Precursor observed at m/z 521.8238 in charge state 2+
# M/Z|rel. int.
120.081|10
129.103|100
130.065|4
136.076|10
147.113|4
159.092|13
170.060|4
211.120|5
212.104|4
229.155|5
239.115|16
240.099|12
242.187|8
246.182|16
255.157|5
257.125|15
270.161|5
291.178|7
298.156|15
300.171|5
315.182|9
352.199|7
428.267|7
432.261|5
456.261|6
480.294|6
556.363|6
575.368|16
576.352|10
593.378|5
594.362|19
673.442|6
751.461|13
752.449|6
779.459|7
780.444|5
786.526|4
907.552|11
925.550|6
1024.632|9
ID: QQIKLWKV
ID confidence: very high
Formula: C50H83N13O11 | Error: -0.4 ppm | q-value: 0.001 | Order not fixed by the main ion series: K4-L5, K7-V8
Explained peaks: {"159.092": "immonium W", "229.155": "y2-NH3", "239.115": "b2-H2O", "240.099": "b2-NH3", "246.182": "y2", "257.125": "b2", "352.199": "b3-H2O", "428.267": "internal KLW", "432.261": "y3", "480.294": "b4-H2O", "556.363": "internal KLWK", "593.378": "b5-H2O", "594.362": "b5-NH3", "673.442": "y5", "779.459": "b6-H2O", "780.444": "b6-NH3", "786.526": "y6", "907.552": "b7-H2O"}

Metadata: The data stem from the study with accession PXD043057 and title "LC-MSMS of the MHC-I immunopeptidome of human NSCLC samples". Source species: Homo sapiens. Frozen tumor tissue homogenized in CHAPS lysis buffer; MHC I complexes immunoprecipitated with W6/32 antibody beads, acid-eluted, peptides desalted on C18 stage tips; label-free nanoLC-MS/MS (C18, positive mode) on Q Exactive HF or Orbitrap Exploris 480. Conditions of this sample: material: lung tumor tissue; clinical group: non-small cell lung carcinoma; extract: MHC class I immunoprecipitation (W6/32), eluted peptides. The peptides were measured without protease digestion.